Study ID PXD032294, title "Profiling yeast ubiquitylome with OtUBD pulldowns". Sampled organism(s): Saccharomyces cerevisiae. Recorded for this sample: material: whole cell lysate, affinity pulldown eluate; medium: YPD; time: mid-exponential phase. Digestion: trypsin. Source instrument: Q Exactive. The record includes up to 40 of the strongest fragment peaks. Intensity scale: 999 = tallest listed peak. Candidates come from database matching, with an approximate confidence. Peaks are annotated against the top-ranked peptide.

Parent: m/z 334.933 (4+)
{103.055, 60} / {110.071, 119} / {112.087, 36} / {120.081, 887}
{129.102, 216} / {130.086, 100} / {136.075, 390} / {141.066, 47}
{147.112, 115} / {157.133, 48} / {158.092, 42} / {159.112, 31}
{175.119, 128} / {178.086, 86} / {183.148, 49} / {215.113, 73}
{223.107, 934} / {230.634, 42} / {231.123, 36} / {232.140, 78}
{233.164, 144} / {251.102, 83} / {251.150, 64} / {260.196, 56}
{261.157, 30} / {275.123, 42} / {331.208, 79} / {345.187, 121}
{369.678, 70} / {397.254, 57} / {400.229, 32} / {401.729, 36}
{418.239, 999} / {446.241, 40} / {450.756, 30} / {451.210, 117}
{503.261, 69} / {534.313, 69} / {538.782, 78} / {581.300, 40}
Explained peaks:
- 147.112: y1
- 260.196: y2
- 397.254: y3
- 534.313: y4
- 503.261: y8 2+
- 538.782: y9 2+
- 261.157: b2
- 446.241: b4
- 129.102: y1-H2O
- 130.086: y1-NH3
- 233.164: a2
- 110.071: immonium H
- 120.081: immonium F
Candidate: FIANDNKHHLK
Reliability: 99%
Molecular formula: C60H93N19O16 | Protein match: Glutamate 5-kinase (PRO1, P32264) | Location: 298-308 | Species: Saccharomyces cerevisiae